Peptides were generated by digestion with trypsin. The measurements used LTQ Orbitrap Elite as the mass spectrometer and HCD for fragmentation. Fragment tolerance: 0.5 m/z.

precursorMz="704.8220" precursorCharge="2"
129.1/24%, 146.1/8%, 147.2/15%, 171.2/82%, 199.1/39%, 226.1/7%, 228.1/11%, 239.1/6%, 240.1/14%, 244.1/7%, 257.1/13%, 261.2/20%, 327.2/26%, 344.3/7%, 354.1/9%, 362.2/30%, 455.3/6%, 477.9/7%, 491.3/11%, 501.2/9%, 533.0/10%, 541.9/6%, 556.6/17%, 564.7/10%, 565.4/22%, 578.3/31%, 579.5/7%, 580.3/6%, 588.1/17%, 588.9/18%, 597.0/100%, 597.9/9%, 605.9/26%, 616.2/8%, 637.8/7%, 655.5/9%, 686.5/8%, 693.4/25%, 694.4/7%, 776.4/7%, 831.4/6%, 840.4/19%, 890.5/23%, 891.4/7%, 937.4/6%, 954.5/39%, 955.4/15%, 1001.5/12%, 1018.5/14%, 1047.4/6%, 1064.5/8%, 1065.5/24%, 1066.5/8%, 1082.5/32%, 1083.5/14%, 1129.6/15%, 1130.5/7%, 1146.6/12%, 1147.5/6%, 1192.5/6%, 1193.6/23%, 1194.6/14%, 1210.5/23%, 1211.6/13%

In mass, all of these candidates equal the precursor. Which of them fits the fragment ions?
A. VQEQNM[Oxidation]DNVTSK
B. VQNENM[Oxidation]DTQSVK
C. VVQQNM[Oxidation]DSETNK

C = VVQQNM[Oxidation]DSETNK.

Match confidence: 0.99
Peak annotations:
y1-H2O: 129.1
y1: 147.2
a2: 171.2
b2: 199.1
y2-NH3: 244.1
y2: 261.2
b3: 327.2
y3-H2O: 344.3
y3: 362.2
b4: 455.3
y8^2: 477.9
y4: 491.3
y9^2: 541.9
y5: 578.3
y5 13C: 579.5
y10-H2O^2: 597.0
y10^2: 605.9
y11^2: 655.5
y6: 693.4
y6 13C: 694.4
b7: 831.4
y7: 840.4
a8: 890.5
y8-NH3: 937.4
y8: 954.5
y8 13C: 955.4
b9: 1047.4
y9-H2O: 1064.5
y9-NH3: 1065.5
y9-NH3 13C: 1066.5
y9: 1082.5
y9 13C: 1083.5
y10-H2O: 1192.5
y10-NH3: 1193.6
y10-NH3 13C: 1194.6
y10: 1210.5
y10 13C: 1211.6